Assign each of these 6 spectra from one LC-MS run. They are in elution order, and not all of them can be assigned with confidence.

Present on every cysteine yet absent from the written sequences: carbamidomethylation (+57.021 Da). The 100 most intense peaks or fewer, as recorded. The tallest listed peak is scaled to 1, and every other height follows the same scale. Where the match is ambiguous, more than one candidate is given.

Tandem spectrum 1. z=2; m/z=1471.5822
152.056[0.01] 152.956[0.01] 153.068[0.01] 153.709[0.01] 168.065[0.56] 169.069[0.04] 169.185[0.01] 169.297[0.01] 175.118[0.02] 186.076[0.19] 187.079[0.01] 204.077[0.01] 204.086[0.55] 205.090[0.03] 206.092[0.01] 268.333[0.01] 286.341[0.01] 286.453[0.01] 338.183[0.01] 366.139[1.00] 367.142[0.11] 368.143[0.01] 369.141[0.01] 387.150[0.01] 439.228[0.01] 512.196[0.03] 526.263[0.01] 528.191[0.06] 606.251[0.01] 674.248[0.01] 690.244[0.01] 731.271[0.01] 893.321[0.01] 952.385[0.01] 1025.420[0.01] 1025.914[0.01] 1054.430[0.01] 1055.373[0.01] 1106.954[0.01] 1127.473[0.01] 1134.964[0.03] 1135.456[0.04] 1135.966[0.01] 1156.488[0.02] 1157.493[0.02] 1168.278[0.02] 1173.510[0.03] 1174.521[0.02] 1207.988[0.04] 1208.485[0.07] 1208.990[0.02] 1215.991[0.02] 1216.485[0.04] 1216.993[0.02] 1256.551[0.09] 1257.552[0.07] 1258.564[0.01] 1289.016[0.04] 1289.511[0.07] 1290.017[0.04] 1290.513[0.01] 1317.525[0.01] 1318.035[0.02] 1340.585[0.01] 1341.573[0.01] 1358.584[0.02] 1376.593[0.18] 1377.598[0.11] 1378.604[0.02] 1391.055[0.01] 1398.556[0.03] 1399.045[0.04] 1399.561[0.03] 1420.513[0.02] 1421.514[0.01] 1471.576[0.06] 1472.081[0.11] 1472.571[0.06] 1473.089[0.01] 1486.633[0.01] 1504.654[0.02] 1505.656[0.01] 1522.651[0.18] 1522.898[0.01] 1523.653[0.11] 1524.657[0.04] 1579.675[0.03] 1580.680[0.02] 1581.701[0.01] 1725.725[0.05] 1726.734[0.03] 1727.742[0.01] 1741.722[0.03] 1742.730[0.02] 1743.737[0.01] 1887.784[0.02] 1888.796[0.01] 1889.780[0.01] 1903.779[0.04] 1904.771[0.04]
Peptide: unidentified

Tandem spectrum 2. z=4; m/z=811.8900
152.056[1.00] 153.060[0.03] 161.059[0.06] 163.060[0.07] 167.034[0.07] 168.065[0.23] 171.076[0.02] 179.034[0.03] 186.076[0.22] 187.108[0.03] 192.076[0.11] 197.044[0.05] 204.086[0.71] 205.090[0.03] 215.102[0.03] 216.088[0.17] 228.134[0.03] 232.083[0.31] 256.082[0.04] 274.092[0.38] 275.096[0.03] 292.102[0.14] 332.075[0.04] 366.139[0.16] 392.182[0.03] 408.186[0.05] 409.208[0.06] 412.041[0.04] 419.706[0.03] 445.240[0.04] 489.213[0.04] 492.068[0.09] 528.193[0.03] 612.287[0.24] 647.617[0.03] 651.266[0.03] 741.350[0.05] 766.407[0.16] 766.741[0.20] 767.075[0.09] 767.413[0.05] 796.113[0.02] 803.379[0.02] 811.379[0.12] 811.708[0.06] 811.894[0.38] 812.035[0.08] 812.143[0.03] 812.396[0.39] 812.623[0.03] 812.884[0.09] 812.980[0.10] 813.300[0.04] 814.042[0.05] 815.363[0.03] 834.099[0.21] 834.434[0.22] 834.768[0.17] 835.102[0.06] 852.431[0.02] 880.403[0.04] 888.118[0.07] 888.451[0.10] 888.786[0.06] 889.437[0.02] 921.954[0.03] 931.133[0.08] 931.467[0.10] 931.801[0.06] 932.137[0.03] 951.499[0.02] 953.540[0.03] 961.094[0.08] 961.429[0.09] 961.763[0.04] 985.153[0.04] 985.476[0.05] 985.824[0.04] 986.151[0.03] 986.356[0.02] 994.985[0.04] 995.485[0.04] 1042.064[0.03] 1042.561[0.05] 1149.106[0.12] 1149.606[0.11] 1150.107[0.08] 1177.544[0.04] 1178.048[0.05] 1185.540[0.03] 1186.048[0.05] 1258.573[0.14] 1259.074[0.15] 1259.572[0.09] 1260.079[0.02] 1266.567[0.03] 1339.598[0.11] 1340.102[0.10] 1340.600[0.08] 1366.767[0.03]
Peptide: no reliable match

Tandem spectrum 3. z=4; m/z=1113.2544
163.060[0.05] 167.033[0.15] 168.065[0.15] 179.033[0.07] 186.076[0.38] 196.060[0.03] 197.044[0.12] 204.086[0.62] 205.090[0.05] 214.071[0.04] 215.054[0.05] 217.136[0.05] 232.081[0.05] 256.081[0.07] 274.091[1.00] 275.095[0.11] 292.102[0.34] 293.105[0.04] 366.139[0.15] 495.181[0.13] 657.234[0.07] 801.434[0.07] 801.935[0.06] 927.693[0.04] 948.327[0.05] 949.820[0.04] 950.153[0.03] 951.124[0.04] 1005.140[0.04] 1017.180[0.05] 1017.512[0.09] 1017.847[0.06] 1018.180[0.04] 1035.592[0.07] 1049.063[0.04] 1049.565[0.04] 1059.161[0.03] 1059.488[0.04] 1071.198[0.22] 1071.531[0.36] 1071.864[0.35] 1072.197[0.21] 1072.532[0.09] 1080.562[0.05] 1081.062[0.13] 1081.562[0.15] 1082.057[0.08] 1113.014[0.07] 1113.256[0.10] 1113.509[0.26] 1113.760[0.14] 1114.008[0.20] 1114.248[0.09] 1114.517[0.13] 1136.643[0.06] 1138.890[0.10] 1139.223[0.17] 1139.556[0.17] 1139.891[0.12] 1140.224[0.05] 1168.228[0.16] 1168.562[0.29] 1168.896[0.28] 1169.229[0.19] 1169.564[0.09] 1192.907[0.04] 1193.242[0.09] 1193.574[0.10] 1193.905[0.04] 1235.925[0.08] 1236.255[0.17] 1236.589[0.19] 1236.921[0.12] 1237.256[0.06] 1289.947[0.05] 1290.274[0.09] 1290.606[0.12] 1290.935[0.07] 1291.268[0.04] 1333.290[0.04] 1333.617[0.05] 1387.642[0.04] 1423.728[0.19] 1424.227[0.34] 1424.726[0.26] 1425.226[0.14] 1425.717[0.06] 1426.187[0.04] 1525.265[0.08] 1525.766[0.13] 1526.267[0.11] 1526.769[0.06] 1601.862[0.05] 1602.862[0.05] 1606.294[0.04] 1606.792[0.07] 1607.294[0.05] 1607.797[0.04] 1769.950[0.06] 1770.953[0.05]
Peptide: no confident match

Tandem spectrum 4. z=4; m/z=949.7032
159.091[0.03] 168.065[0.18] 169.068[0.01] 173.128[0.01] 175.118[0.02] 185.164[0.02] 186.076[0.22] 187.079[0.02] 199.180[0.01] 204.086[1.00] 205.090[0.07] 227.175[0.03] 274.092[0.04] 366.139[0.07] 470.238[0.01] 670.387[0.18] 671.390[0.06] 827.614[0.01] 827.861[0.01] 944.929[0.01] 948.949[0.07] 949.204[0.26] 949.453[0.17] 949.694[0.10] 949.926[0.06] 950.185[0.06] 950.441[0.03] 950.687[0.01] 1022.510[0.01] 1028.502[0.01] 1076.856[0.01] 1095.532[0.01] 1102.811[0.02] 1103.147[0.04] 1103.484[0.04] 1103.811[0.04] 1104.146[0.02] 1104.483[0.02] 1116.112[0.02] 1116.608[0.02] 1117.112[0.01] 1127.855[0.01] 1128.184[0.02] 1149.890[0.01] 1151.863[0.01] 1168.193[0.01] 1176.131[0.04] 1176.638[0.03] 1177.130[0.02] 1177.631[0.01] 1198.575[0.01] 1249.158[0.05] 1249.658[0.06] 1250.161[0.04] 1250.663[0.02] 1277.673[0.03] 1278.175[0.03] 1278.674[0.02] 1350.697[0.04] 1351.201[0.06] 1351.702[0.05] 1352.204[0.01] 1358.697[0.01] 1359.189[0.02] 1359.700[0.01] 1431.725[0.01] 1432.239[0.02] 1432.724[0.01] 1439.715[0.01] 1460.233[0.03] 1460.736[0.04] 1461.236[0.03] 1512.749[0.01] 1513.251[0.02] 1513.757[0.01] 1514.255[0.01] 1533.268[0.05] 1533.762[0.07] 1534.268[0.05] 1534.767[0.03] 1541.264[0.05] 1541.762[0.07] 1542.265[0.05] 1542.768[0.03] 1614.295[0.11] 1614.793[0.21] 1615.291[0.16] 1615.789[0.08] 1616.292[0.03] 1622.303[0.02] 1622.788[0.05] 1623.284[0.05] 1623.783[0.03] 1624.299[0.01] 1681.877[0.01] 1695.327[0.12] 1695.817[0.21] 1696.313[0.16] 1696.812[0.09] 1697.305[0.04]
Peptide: unassigned

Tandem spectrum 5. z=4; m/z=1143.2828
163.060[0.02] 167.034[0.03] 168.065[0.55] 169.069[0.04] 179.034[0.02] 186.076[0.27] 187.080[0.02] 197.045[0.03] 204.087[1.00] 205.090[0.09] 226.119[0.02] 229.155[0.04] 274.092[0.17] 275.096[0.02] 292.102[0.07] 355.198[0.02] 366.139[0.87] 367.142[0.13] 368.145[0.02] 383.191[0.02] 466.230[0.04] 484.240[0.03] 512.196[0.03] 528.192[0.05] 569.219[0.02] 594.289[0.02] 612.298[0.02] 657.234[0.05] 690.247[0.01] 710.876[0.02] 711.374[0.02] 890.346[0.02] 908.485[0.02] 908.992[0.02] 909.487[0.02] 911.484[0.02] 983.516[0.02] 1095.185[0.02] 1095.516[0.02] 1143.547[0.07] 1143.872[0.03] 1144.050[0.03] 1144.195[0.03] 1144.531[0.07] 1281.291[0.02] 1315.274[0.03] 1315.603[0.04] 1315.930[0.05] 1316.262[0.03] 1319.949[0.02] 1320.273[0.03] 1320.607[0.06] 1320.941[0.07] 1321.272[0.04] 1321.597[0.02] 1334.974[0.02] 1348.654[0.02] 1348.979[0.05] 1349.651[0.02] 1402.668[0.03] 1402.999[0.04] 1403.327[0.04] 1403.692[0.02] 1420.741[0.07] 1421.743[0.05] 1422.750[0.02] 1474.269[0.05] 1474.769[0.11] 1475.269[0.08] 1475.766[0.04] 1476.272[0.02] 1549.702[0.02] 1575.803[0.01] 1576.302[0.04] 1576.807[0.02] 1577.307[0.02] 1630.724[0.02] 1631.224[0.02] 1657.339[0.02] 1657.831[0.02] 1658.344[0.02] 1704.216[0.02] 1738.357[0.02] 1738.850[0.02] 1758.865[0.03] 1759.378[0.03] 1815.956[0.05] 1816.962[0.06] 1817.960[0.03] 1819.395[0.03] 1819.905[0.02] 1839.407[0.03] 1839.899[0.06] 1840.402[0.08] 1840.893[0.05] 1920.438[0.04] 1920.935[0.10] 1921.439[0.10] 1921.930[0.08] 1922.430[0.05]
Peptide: none found

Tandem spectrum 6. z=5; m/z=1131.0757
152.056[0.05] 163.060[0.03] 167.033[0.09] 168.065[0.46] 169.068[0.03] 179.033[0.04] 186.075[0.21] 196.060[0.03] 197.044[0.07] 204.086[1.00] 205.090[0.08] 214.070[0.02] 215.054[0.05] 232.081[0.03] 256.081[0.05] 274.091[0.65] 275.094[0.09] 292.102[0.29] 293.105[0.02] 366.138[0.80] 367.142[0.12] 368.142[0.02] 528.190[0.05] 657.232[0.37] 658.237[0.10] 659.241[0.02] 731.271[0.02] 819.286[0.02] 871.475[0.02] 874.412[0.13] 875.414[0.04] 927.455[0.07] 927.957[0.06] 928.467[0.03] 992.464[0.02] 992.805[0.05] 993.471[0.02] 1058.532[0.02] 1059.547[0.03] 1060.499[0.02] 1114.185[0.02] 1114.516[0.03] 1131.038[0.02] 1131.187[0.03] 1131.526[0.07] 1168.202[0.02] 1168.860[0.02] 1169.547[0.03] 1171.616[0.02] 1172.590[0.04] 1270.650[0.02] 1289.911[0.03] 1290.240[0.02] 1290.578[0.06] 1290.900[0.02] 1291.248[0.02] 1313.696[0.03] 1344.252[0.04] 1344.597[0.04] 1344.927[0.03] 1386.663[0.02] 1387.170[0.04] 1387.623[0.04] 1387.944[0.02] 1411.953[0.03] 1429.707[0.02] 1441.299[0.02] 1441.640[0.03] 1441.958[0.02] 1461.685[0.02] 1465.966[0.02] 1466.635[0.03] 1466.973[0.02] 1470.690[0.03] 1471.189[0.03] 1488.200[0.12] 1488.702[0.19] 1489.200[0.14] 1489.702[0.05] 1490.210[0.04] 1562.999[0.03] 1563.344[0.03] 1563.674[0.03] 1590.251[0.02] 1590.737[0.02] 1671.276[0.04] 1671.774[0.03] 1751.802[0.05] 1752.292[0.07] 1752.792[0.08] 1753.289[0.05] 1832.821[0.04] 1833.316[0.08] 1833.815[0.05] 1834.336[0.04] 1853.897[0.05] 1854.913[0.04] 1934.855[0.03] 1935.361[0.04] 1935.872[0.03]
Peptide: NISDGFDGIPDNVDAALALPAHSYSGR carrying about 2879 Da of N-glycan of unsettled composition
Match probability: 90%
What each peak is: 168.065 HexNAc-2H2O oxonium, 169.068 HexNAc-2H2O oxonium 13C, 186.075 HexNAc-H2O oxonium, 204.086 HexNAc oxonium, 205.090 HexNAc oxonium 13C, 274.091 NeuAc-H2O oxonium, 275.094 NeuAc-H2O oxonium 13C, 292.102 NeuAc oxonium, 293.105 NeuAc oxonium 13C, 366.138 HexHexNAc oxonium, 367.142 HexHexNAc oxonium 13C, 368.142 HexHexNAc oxonium 13C2, 528.190 Hex2HexNAc oxonium, 657.232 HexHexNAcNeuAc oxonium, 658.237 HexHexNAcNeuAc oxonium 13C, 659.241 HexHexNAcNeuAc oxonium 13C2, 874.412 y8, 875.414 y8 13C, 927.455 y18²⁺, 927.957 y18²⁺ 13C, 992.464 Y1³⁺, 992.805 Y1³⁺ 13C, 1058.532 y10, 1114.185 Y3³⁺, 1114.516 Y3³⁺ 13C, 1168.202 Y4³⁺, 1171.616 y11, 1313.696 y13, 1386.663 Y0²⁺, 1387.170 Y0²⁺ 13C, 1488.200 Y1²⁺, 1488.702 Y1²⁺ 13C, 1489.200 Y1²⁺ 13C2, 1489.702 Y1²⁺ 13C3, 1751.802 Y4²⁺, 1752.292 Y4²⁺ 13C, 1752.792 Y4²⁺ 13C2, 1753.289 Y4²⁺ 13C3, 1832.821 Y5²⁺, 1833.316 Y5²⁺ 13C, 1833.815 Y5²⁺ 13C2, 1853.897 y18, 1854.913 y18 13C

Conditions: Proteins digested either in solution (ISD) or by protein aggregation capture (PAC); optional plasma pretreatments coded SMSC and RPR; LC-MS/MS proteomics. The proteins had been digested by trypsin. The spectra were recorded with HCD fragmentation.